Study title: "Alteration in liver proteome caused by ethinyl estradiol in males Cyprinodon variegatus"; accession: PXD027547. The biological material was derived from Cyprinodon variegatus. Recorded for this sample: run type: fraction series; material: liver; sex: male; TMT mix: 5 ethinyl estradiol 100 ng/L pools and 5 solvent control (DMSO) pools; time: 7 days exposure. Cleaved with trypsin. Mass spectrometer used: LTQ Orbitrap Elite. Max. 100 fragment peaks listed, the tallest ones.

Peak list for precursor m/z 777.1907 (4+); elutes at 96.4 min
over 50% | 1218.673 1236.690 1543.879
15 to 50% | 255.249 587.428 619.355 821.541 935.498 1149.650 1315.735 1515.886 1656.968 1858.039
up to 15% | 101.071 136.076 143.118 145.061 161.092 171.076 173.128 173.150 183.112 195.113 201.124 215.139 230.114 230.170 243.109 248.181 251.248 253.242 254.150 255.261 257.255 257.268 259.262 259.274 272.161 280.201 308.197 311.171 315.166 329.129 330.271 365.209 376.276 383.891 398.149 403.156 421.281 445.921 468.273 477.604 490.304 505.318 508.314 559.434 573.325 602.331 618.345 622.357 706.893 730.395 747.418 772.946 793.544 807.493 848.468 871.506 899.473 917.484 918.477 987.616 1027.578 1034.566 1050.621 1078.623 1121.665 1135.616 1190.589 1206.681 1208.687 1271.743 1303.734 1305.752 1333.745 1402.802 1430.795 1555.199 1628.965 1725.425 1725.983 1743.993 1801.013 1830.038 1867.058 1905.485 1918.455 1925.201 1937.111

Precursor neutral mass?
3104.734 Da, found by subtracting 1.00728 from the m/z and multiplying the difference by 4.

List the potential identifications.
* [+229.1629]-K[+229.1629]PHPC[+57.0215]ASPPLLSGGLTVSTQNEK[+229.1629], probability 99%

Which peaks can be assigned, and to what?
  1236.690 b7
  1218.673 b7-H2O
  1543.879 b10
  821.541 b3
  1515.886 a10
  1315.735 b8-H2O
  935.498 y6
  1858.039 b14
  1656.968 b11
  1149.650 b6
  619.355 y3
  587.428 b1
  230.170 whole tag
  1078.623 b5
  1121.665 a6
  1333.745 b8
  1050.621 a5
  376.276 y1
  848.468 y5
  505.318 y2
  747.418 y4
  1402.802 a9
  1034.566 y7
  308.197 internal PPL
  1725.983 b12-H2O
  1628.965 a11
  793.544 a3
  1430.795 b9
  173.128 internal LS-CO
  730.395 y4-NH3
  421.281 internal PPLL
  1305.752 a8
  1801.013 b13
  1743.993 b12
  918.477 y6-NH3
  1830.038 a14
  1135.616 y8
  201.124 internal LS
  101.071 immonium Q
  508.314 internal PPLLS
  145.061 internal SG
  1027.578 b16-H2O++
  477.604 b9+++
  254.150 internal GLT-H2O
  215.139 internal LT
  559.434 a1
  383.891 b6+++
  315.166 internal LSGG
  195.113 internal PP
  183.112 internal LS-H2O
  365.209 y4-H2O++
  243.109 internal QN
  917.484 y6-H2O
  706.893 b9-H2O++
  329.129 internal PC[+57.0215]A
  230.114 internal TQ
  602.331 y3-NH3
  272.161 internal GLT

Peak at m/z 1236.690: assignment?
m/z 1236.690 is labelled b7, which refers to the first 7 residues (KPHPCAS), charge 1+.

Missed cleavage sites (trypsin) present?
No site was missed.

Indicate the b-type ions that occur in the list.
b1, b3, b5, b6, b7, b8, b9, b10, b11, b12, b13 and b14.